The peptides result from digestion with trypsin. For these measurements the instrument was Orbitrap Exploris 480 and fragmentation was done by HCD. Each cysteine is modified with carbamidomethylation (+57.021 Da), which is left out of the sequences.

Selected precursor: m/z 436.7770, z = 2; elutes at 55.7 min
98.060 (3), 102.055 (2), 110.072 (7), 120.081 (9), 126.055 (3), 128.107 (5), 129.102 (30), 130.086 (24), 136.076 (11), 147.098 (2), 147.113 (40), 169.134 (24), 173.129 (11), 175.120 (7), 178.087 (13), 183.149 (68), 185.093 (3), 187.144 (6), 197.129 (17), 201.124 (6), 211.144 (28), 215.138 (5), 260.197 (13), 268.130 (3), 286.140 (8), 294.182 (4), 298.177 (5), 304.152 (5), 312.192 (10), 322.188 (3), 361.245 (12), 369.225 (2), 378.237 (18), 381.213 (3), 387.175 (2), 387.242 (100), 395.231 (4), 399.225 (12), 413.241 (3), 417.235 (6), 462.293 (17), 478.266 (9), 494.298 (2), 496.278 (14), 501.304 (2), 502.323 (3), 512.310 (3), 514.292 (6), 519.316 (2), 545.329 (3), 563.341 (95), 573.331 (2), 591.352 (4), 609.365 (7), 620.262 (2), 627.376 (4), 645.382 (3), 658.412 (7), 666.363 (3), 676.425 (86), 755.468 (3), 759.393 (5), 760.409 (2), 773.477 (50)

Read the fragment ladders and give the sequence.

Precursor record: m/z 436.7770 | charge 2+ | neutral mass 871.539 Da.

Beginning at water plus a proton (19.018), read the y ions from the C-terminus:
y1 147.113: +128.095 = K
y2 260.197: +113.084 = L/I
y3 361.245: +101.048 = T
y4 462.293: +101.048 = T
y5 563.341: +101.048 = T
y6 676.425: +113.084 = L/I
y7 773.477: +97.052 = P
Whole peptide (MH+) minus the last y ion: 99.07 = V

b series (read from the N-terminus; start 1.007, a proton):
b2 197.129: +196.122 = a mass that would fit P + V
b(n) 512.310: +315.181 = a gap, left open
Delta mass, final b ion to full peptide (MH+ minus water): 342.23 = a gap, left open

For the matched peptide, VPLTTTLK, the calculated mass is 871.538 Da. These steps cannot tell L from I.

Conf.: almost certain, 99%
Peak assignments: 387.242: y7++ | 563.341: y5 | 676.425: y6 | 183.149: int(PL-CO) | 773.477: y7 | 147.113: y1 | 129.102: y1-H2O | 211.144: int(PL) | 169.134: a2 | 130.086: y1-NH3 | 378.237: y7-H2O++ | 462.293: y4 | 197.129: b2 | 260.197: y2 | 361.245: y3 | 312.192: int(PLT) | 286.140: int(TTT-H2O) | 658.412: y6-H2O | 187.144: int(LT-CO) | 417.235: int(LTTT) | 304.152: int(TTT) | 215.138: int(LT) | 627.376: int(PLTTTL) | 294.182: int(PLT-H2O) | 512.310: b5 | 413.241: int(PLTT) | 755.468: y7-H2O | 545.329: y5-H2O | 494.298: b5-H2O